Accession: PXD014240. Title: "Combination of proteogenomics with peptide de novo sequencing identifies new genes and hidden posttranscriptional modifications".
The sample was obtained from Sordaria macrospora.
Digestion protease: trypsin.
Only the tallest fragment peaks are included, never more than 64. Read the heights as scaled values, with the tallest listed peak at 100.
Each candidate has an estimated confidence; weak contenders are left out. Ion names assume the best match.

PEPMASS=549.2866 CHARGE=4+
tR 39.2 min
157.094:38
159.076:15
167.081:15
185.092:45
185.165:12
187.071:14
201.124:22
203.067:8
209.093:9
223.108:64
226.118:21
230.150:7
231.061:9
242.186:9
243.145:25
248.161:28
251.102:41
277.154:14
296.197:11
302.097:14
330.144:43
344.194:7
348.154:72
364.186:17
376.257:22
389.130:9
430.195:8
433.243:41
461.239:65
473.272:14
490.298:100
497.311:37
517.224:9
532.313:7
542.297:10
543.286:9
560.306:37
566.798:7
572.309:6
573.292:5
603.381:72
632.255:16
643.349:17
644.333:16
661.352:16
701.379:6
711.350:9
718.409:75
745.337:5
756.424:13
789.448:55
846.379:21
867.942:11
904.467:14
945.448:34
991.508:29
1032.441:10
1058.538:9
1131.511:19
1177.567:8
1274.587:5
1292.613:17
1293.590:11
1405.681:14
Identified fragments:
mz,ion
159.076,internal AS
167.081,b2-H2O
185.092,b2
187.071,internal DA
201.124,internal VT
203.067,internal SD
223.108,internal SY-CO
230.150,y2-H2O
231.061,internal DD
242.186,internal LK
243.145,internal NK
248.161,y2
251.102,internal SY
277.154,internal YI
302.097,internal DDA
330.144,b3-H2O
344.194,internal NKT
348.154,b3
364.186,internal SYI
376.257,y3
389.130,internal DDAS
430.195,internal KDDA
433.243,a4
461.239,b4
473.272,y4-NH3
490.298,y4
532.313,a5
542.297,b5-H2O
560.306,b5
566.798,b10^2+
603.381,y5
643.349,b6-H2O
661.352,b6
701.379,y6-NH3
718.409,y6
756.424,b7-H2O
789.448,y7
904.467,y8
991.508,y9
1177.567,y11
1274.587,y12-H2O
1405.681,b13
Proposed sequence: PSYIVTLKDDASDADINKTK
Estimated confidence: 99%
Elemental formula: C95H156N24O35
Calculated monoisotopic mass: 2193.1165 Da
Share of listed intensity explained: 77%
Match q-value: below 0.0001
Species: Sordaria macrospora
Precursor neutral mass: 2193.117 Da